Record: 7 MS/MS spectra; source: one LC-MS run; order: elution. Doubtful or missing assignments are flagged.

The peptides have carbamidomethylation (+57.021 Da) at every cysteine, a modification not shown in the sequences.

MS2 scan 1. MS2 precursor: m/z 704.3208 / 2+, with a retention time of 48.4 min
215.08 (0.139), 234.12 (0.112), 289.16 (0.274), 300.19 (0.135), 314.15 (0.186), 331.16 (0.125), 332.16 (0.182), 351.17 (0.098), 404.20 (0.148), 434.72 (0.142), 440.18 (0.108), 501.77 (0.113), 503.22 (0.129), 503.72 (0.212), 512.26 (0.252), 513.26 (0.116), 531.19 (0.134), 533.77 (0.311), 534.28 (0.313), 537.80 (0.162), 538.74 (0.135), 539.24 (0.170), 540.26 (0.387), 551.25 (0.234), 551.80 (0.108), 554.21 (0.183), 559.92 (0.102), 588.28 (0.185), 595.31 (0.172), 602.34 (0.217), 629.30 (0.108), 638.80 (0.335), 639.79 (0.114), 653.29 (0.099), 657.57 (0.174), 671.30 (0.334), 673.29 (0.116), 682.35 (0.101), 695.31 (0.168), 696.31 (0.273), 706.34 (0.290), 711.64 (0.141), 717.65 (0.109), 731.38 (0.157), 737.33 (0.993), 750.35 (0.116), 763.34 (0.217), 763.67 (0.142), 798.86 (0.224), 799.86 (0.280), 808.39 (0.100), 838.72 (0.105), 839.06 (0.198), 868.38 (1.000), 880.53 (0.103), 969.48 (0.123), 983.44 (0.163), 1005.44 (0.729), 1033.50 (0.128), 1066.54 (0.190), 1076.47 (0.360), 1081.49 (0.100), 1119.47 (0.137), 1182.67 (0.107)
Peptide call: MTVAHMWFDNR (confidence 99%)
Elemental formula: C62H90N18O16S2
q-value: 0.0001
Explained peaks:
289.16	y_2
551.25	y_4
737.33	y_5
868.38	y_6
1005.44	y_7
503.22	y_7^2
1076.47	y_8
538.74	y_8^2
588.28	y_9^2
638.80	y_10^2
332.16	b_3
540.26	b_5
671.30	b_6
1119.47	b_9
215.08	b_2-H2O
314.15	b_3-H2O
653.29	b_6-H2O
512.26	a_5
695.31	prec-H2O^2
539.24	y_8^2 isotope
Probably mixed in: SVIILHACAHNPTGCDPTHEQWIR/4 at m/z 703.84, with b_3 300.19, y_4 602.34, y_5 731.38, y_8 1066.54

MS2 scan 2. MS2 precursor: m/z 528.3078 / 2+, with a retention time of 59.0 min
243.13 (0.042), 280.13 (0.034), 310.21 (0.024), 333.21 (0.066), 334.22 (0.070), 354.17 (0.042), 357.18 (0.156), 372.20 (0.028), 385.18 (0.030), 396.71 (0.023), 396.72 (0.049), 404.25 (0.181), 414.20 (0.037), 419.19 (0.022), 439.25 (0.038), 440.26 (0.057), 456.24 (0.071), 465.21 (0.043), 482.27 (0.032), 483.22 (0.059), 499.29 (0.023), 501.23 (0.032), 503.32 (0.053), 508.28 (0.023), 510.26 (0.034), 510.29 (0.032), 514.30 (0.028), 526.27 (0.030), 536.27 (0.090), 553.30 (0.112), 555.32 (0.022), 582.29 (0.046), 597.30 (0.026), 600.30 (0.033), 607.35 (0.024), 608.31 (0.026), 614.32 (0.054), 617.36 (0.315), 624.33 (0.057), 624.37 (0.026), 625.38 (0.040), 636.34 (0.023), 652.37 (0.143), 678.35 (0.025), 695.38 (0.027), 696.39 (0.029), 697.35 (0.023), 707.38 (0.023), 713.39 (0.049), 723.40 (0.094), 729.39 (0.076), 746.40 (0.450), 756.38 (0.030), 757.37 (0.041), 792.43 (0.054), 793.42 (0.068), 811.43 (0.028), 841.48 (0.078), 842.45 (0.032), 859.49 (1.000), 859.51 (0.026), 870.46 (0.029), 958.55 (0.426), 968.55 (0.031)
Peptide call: PVLENVIGSK (confidence 45%) / PVLENIVGSK (confidence 30%) / other (confidence 25%)
These differ by one swap of neighbours.
Explained peaks for the first candidate:
404.25	y_4
503.32	y_5
617.36	y_6
746.40	y_7
859.49	y_8
958.55	y_9
310.21	b_3
439.25	b_4
553.30	b_5
652.37	b_6
841.48	y_8-H2O
536.27	b_5-NH3
624.37	a_6
243.13	int. LE
357.18	int. LEN
456.24	int. VLEN

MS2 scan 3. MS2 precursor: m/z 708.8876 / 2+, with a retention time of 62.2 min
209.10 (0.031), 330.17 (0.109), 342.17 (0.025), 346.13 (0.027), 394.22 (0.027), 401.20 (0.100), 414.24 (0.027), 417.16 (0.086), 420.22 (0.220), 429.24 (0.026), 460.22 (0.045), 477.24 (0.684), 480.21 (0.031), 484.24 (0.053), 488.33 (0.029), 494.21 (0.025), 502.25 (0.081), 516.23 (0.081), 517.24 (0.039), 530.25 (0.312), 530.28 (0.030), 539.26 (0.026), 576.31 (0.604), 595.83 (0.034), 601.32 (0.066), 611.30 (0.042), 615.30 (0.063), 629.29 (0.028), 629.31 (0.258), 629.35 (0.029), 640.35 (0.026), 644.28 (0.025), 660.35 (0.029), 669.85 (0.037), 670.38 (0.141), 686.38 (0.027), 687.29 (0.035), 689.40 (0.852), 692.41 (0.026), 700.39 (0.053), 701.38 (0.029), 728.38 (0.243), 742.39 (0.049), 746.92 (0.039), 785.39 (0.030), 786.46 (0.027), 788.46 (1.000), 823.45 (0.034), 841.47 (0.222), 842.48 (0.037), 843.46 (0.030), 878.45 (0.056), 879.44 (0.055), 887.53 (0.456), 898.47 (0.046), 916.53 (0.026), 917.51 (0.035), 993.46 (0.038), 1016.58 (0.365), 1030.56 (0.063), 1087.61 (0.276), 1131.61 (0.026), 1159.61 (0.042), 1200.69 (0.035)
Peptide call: TDIAEVVLVGGSTR (confidence 99%)
Elemental formula: C60H105N17O22
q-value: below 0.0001
Explained peaks:
420.22	y_4
477.24	y_5
576.31	y_6
689.40	y_7
788.46	y_8
887.53	y_9
1016.58	y_10
1087.61	y_11
1200.69	y_12
330.17	b_3
401.20	b_4
530.25	b_5
629.31	b_6
728.38	b_7
841.47	b_8
460.22	y_5-NH3
611.30	b_6-H2O
823.45	b_8-H2O
502.25	a_5
601.32	a_6
700.39	a_7

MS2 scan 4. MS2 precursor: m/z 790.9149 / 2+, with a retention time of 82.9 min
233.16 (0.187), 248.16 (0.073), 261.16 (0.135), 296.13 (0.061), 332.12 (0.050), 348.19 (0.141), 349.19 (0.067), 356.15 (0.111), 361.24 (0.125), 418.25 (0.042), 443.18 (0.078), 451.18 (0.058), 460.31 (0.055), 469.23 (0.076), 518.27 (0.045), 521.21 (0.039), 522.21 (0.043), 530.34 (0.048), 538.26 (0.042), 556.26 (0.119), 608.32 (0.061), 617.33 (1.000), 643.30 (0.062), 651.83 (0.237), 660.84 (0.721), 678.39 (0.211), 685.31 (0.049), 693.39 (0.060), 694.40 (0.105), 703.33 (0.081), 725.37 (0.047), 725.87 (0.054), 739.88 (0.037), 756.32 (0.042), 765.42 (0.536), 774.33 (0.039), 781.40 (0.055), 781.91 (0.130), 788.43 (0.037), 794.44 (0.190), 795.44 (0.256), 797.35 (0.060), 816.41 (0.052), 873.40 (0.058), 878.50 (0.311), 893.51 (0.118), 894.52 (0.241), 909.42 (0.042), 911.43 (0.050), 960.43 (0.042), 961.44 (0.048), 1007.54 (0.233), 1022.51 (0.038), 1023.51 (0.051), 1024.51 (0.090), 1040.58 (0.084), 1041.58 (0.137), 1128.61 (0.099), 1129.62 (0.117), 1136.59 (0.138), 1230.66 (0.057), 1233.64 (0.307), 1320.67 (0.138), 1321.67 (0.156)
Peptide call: LFSPEEISSMVLTK (confidence 99%)
Elemental formula: C71H117N15O23S
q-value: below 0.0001
Explained peaks:
248.16	y_2
361.24	y_3
460.31	y_4
678.39	y_6
765.42	y_7
878.50	y_8
1007.54	y_9
1136.59	y_10
1233.64	y_11
617.33	y_11^2
1320.67	y_12
660.84	y_12^2
261.16	b_2
348.19	b_3
703.33	b_6
816.41	b_7
608.32	y_11-H2O^2
651.83	y_12-H2O^2
725.37	y_13-H2O^2
233.16	a_2
781.91	prec-H2O^2
443.18	int. SPEE
469.23	int. PEEI
556.26	int. PEEIS
725.87	y_13-H2O^2 isotope
1321.67	y_12 isotope

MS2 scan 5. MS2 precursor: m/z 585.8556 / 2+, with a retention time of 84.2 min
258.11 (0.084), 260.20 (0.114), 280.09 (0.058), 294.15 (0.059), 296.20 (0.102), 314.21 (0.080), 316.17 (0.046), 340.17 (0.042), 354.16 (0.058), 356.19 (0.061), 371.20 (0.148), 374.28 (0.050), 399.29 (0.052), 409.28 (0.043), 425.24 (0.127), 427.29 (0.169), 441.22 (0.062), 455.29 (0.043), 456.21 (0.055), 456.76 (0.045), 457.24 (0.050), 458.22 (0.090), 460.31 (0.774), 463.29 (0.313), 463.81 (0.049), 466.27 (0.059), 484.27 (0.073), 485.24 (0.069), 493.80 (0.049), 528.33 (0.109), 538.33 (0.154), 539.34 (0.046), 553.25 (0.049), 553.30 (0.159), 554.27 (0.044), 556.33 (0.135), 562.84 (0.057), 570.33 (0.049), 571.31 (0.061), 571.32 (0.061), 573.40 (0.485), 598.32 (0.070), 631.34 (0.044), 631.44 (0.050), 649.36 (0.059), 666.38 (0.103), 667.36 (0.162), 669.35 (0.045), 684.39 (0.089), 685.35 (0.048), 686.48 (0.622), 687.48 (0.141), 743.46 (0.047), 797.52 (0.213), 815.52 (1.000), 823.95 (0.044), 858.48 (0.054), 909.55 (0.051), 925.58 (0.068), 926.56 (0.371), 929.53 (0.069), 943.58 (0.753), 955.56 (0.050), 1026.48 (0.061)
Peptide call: GGIQELISLIK (confidence 90%)
Elemental formula: C53H95N13O16
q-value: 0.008
Explained peaks:
260.20	y_2
460.31	y_4
573.40	y_5
686.48	y_6
815.52	y_7
943.58	y_8
356.19	b_4
485.24	b_5
598.32	b_6
797.52	y_7-H2O
925.58	y_8-H2O
926.56	y_8-NH3
463.29	y_8-H2O^2
457.24	a_5
258.11	int. QE
296.20	int. LIS-H2O
314.21	int. LIS
371.20	int. IQE
427.29	int. LISL

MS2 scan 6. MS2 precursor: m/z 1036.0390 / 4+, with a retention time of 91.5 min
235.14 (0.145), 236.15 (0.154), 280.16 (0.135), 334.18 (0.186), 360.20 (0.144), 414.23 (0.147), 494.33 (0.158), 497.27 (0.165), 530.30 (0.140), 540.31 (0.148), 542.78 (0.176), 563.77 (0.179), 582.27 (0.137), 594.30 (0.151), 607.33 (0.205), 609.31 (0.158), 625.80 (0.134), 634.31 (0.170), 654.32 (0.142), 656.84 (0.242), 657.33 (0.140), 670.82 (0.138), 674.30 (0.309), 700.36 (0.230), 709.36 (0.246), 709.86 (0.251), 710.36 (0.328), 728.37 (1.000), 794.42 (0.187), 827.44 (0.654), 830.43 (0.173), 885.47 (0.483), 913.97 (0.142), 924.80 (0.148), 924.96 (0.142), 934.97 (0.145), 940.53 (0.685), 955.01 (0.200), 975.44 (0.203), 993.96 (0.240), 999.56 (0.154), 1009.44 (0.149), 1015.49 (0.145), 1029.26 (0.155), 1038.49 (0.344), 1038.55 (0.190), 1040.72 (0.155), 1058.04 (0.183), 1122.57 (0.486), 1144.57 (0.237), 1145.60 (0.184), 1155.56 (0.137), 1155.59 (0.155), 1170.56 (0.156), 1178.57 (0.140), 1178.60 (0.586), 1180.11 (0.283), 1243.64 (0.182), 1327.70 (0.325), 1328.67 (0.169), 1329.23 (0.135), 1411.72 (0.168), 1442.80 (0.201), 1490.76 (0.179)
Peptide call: VYALATHALFTNDAPSLIEESQISEVVVTNTVPHEFAK (confidence 60%) / other (confidence 40%)
Explained peaks:
728.37	y_6
885.47	y_16^2
1178.60	y_21^2
334.18	b_3
827.44	b_8
414.23	b_8^2
940.53	b_9
709.36	b_13^2
1122.57	b_21^2
710.36	y_6-H2O
563.77	y_10-NH3^2
1411.72	y_26-NH3^2
700.36	b_13-H2O^2
1490.76	b_28-H2O^2
540.31	int. PSLIE
582.27	int. PHEFA
709.86	b_13^2 isotope

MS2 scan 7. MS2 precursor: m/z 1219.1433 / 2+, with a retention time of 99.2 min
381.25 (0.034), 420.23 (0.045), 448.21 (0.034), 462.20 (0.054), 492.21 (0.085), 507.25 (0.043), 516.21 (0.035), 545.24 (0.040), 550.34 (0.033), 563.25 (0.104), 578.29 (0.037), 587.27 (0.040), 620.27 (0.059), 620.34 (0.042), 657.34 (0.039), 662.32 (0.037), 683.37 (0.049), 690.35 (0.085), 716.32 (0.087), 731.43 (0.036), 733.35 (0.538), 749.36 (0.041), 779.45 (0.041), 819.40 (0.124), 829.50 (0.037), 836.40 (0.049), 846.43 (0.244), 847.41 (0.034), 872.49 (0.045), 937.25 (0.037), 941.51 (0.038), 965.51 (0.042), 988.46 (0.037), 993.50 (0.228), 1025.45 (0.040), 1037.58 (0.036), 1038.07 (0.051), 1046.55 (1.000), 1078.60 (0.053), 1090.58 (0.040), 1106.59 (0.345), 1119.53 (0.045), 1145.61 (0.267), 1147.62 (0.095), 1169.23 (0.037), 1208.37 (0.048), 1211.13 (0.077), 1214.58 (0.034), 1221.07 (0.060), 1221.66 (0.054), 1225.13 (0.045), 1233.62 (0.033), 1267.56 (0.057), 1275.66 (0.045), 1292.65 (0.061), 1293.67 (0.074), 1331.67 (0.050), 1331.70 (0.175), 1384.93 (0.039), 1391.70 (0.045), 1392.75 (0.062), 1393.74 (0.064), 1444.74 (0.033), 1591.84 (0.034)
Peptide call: AYEQAGILFLWVPITDLSSTGR (confidence 99%)
Elemental formula: C113H173N27O33
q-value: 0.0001
Explained peaks:
420.23	y_4
507.25	y_5
620.34	y_6
836.40	y_8
1046.55	y_10
1145.61	y_11
1331.70	y_12
1591.84	y_14
1037.58	y_19^2
492.21	b_4
563.25	b_5
620.27	b_6
733.35	b_7
846.43	b_8
993.50	b_9
1106.59	b_10
1292.65	b_11
819.40	y_8-NH3
657.34	y_12-H2O^2
545.24	b_5-H2O
716.32	b_7-NH3
1275.66	b_11-NH3
965.51	a_9
1078.60	a_10

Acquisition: Species: Adineta vaga. Conditions of this sample: material: whole animal soluble protein extract. Proteolysis was carried out with trypsin. Acquisition instrument: timsTOF Pro.